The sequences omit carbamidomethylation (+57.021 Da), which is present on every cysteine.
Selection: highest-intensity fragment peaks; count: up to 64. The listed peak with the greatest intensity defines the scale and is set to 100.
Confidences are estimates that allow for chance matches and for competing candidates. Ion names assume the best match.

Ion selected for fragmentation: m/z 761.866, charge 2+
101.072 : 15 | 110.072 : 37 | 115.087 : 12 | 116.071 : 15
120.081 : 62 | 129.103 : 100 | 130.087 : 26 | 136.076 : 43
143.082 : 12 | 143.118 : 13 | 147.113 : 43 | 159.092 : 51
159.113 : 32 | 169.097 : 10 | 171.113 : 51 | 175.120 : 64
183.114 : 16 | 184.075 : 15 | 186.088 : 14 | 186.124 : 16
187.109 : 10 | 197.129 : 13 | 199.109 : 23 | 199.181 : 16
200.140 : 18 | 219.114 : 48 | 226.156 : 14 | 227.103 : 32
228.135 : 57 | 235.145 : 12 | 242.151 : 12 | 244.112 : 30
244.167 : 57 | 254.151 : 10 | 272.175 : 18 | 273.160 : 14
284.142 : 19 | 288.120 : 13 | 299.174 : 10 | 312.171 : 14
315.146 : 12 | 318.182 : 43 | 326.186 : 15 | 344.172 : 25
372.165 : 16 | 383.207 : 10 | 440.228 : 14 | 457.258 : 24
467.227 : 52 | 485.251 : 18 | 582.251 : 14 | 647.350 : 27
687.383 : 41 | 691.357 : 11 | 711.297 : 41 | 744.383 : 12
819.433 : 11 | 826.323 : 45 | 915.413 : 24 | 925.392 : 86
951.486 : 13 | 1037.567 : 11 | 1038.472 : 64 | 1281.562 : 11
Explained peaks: y1 at 175.120, y3 at 467.227, y4 at 582.251, y5 at 711.297, y6 at 826.323, y7 at 925.392, y8 at 1038.472, y10 at 1281.562, b2 at 171.113, b3 at 242.151, b4 at 299.174, b5 at 485.251, a2 at 143.118, a5 at 457.258, int(GAG) at 186.088, int(AGW) at 315.146, int(GAGW) at 372.165, Y immonium at 136.076, W immonium at 159.092
Match: LGAGWIVDEDYER
ID confidence: 99%
Other candidates: n/a
Elemental formula: C68H99N17O23
Protein: non-specific serine/threonine protein kinase (prk-10, Q7RVR5)
Position in protein: 571-583
Measured neutral mass: 1521.717 Da
Order not fixed by the main ion series: L1-G2, Y11-E12

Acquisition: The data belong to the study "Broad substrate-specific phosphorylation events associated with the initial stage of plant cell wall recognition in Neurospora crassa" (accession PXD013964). Organism: Neurospora crassa. The sample: strain: FGSC 2489; genotype: wild type; medium: Vogel's salts, pre-grown on 2% sucrose; treatment: D-xylose; dose: 2 mM; time: 2 minute. The peptides result from digestion with trypsin. Instrument used: Q Exactive.